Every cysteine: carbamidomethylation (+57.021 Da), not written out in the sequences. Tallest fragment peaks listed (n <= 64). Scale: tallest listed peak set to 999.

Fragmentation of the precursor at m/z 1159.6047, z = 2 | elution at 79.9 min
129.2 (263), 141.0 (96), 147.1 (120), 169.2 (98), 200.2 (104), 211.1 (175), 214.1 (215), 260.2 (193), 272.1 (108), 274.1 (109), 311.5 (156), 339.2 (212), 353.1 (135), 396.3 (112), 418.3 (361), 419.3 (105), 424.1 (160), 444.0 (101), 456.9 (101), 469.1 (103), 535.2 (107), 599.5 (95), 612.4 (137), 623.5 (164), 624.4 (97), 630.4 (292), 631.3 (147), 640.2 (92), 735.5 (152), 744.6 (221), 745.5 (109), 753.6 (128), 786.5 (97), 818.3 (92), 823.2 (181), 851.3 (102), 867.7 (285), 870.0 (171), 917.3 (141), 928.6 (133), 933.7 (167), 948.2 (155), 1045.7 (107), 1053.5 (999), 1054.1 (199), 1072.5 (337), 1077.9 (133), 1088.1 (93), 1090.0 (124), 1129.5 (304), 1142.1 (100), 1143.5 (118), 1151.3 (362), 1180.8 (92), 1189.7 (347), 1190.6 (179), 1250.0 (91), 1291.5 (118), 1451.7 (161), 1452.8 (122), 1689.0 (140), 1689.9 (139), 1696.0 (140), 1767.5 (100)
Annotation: y1 147.1, y2 260.2, y4 418.3, y6 630.4, y7 744.6, y9 928.6, y11 1189.7, y13 1451.7, y15 1696.0, y17^2 948.2, y19^2 1053.5, b2 214.1, b3 311.5, b4 424.1, b6 623.5, b8 867.7, b10 1129.5, b15 1689.0, y1-H2O 129.2, y6-H2O 612.4, b5-NH3 535.2, b7-NH3 735.5, a4 396.3, y4+i 419.3, y6+i 631.3, y7+i 745.5, y11+i 1190.6, y13+i 1452.8, b15+i 1689.9
Best hit: VNPLKAEDYVFNLANPDGTIK (prob. 99%)
Formula: C105H164N26O33
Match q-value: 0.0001
Residues the ladder does not order: V1-N2, K5-A6, E7-D8, Y9-V10, F11-N12, L13-A14, P16-D17, G18-T19

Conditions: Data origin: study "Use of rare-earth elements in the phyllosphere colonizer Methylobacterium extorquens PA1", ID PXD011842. Sample: Methylorubrum extorquens PA1. Enzyme: trypsin. MS instrument: Orbitrap Fusion | fragmentation: HCD. Fragment masses are of low resolution, good to about 0.5 m/z.